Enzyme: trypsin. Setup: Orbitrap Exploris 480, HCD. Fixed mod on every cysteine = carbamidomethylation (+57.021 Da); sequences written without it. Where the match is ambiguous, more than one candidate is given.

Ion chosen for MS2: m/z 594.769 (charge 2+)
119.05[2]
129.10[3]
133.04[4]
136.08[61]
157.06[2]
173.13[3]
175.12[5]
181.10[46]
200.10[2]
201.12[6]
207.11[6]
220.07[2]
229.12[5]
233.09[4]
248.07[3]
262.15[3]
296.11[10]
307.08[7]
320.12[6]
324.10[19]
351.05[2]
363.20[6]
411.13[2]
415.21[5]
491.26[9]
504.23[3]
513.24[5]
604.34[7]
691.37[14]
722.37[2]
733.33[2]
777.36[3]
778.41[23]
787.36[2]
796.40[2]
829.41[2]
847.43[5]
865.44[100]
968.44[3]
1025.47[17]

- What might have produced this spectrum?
  * YCSSSLQTSR: 99%

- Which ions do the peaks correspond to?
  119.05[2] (n/a)
129.10[3] (n/a)
133.04[4] (Imm-C(cam))
136.08[61] (Imm-Y)
157.06[2] (n/a)
173.13[3] (int(SL-CO))
175.12[5] (y1)
181.10[46] (n/a)
200.10[2] (n/a)
201.12[6] (int(SL))
207.11[6] (n/a)
220.07[2] (int(CS-CO))
229.12[5] (n/a)
233.09[4] (n/a)
248.07[3] (int(CS))
262.15[3] (y2)
296.11[10] (a2)
307.08[7] (n/a)
320.12[6] (n/a)
324.10[19] (b2)
351.05[2] (n/a)
363.20[6] (y3)
411.13[2] (b3)
415.21[5] (n/a)
491.26[9] (y4)
504.23[3] (y9-H2O(2+))
513.24[5] (y9(2+))
604.34[7] (y5)
691.37[14] (y6)
722.37[2] (n/a)
733.33[2] (n/a)
777.36[3] (n/a)
778.41[23] (y7)
787.36[2] (n/a)
796.40[2] (n/a)
829.41[2] (n/a)
847.43[5] (y8-H2O)
865.44[100] (y8)
968.44[3] (n/a)
1025.47[17] (y9)

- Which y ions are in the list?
  y1, y2, y3, y4, y5, y6, y7, y8 and y9.

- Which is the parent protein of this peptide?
  Acetyl-CoA C-acetyltransferase (C0Q91_10940, A0A2A2UAB8, Streptomyces albidoflavus), residues 89 to 98.

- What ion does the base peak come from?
  mz=865.44; ion=y8; description=the last 8 residues (SSSLQTSR), charge 1+

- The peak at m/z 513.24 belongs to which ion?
  What appears at m/z 513.24 is y9(2+), namely the last 9 residues (CSSSLQTSR), charge 2+.